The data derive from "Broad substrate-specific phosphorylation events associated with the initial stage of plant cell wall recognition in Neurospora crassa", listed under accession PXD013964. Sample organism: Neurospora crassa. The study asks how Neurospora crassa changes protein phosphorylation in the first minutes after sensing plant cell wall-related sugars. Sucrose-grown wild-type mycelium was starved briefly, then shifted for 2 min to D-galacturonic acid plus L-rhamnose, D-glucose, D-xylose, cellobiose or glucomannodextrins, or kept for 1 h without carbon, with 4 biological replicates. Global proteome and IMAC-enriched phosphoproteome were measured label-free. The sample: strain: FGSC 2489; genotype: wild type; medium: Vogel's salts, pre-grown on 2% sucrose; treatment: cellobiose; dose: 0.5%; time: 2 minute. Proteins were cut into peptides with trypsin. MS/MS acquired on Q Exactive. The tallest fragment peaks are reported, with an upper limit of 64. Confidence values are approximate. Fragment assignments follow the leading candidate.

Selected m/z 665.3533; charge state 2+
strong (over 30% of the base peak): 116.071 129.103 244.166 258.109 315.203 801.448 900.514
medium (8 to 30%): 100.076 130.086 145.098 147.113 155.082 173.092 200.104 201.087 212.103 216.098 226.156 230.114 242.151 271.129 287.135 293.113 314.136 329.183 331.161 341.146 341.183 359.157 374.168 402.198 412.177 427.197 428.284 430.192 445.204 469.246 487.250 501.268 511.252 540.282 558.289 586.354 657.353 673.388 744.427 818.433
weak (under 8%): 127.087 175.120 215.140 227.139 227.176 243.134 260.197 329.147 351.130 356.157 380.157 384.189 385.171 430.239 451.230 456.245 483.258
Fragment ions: 129.103: y1-H2O, 130.086: y1-NH3, 145.098: a2, 147.113: y1, 155.082: b2-H2O, 173.092: b2, 201.087: internal-GE(+14.02), 212.103: b3-H2O, 215.140: internal-E(+14.02)V-CO, 216.098: internal-TGG, 226.156: y2-H2O, 227.139: y2-NH3, 230.114: b3, 243.134: internal-E(+14.02)V, 244.166: y2, 258.109: internal-GGE(+14.02), 287.135: b4, 315.203: y3, 359.157: internal-TGGE(+14.02), 402.198: a5, 428.284: y4, 430.192: b5, 511.252: b6-H2O, 586.354: y6, 673.388: y7, 744.427: y8, 801.448: y9, 900.514: y10
First choice: ATGGE(+14.02)VGASSALAPK (confidence 90%)
Modified residues: methylation on E5 | Error: -1.2 ppm | Cleavages seen: 12 of 14 | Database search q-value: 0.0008 | Protein match: Large ribosomal subunit protein uL11 (rpl-12, Q9C285) | Protein's organism: Neurospora crassa | Order taken from the database: A1-T2, S10-A11